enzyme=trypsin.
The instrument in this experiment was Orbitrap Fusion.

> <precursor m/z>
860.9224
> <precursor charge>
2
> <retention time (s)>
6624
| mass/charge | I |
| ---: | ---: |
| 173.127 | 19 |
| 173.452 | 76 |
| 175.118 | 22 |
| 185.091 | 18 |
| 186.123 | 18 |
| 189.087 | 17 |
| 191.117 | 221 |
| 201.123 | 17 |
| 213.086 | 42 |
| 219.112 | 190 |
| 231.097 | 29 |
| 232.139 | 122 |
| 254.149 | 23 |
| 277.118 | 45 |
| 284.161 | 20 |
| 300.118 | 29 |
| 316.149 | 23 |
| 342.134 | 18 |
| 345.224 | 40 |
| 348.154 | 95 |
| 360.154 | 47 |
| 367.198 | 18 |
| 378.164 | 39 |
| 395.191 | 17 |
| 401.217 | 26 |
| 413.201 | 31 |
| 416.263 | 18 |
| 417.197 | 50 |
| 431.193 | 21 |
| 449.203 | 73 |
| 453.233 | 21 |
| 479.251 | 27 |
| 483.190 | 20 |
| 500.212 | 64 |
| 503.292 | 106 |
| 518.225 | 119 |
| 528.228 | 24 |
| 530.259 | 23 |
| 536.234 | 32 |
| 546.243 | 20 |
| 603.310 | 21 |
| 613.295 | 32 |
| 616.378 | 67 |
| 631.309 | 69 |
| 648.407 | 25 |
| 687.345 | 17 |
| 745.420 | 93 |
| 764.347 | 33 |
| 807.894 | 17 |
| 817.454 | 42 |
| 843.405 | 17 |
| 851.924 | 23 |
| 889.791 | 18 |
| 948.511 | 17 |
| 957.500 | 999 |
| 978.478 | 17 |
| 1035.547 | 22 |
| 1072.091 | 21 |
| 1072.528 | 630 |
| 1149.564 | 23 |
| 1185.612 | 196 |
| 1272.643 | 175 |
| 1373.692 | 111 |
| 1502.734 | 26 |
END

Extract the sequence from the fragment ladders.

A precursor at m/z 860.9224 with charge 2+ means a neutral mass of 1719.830 Da.

y ladder, starting at 19.018 for water plus a proton, read from the C-terminus:
y1 175.118: +156.100 = R
y2 232.139: +57.021 = G
y3 345.224: +113.085 = L/I
y4 416.263: +71.039 = A
y5 503.292: +87.029 = S
y6 616.378: +113.086 = L/I
y7 745.420: +129.042 = E
y9 957.500: +212.080 = possibly D + P
y10 1072.528: +115.028 = D
y11 1185.612: +113.084 = L/I
y12 1272.643: +87.031 = S
y13 1373.692: +101.049 = T
y14 1502.734: +129.042 = E
From the end of the y ladder to the whole peptide (MH+): 218.10 = possibly A + F

b series from the N-terminal end, starting value H+ (1.007):
b2 219.112: +218.105 = possibly A + F
b3 348.154: +129.042 = E
b4 449.203: +101.049 = T
b5 536.234: +87.031 = S
b7 764.347: +228.113 = possibly D + L/I, or E + V, or M + P

Combined: [218.105]ETSLD[212.080]ELSALGR. These steps give only the mass of each gap. Leu and Ile weigh the same, so both are written L.

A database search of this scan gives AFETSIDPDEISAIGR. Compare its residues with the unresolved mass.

- AF: calculated 218.106, observed 218.105
- PD: calculated 212.080, observed 212.080
Peptide mass: 1719.832 Da (calculated).

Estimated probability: 99%
Peak annotations: 957.500 (y9+); 1072.528 (y10+); 191.117 (a2+); 1185.612 (y11+); 219.112 (b2+); 1272.643 (y12+); 232.139 (y2+); 518.225 (b5-H2O+); 1373.692 (y13+); 503.292 (y5+); 348.154 (b3+); 745.420 (y7+); 449.203 (b4+); 631.309 (b6-H2O+); 616.378 (y6+); 417.197 (internal-TSID); 360.154 (internal-FET-H2O); 277.118 (internal-FE); 213.086 (internal-DP); 345.224 (y3+); 378.164 (internal-FET); 764.347 (b7+); 536.234 (b5+); 413.201 (internal-SIDP); 231.097 (internal-ET); 479.251 (y9++); 1502.734 (y14+); 316.149 (internal-SID); 851.924 (p-H2O++); 175.118 (y1+); 431.193 (b4-H2O+); 173.127 (internal-SI-CO); 185.091 (internal-DP-CO); 416.263 (y4+); 687.345 (y13++); 201.123 (internal-SI); 189.087 (internal-TS)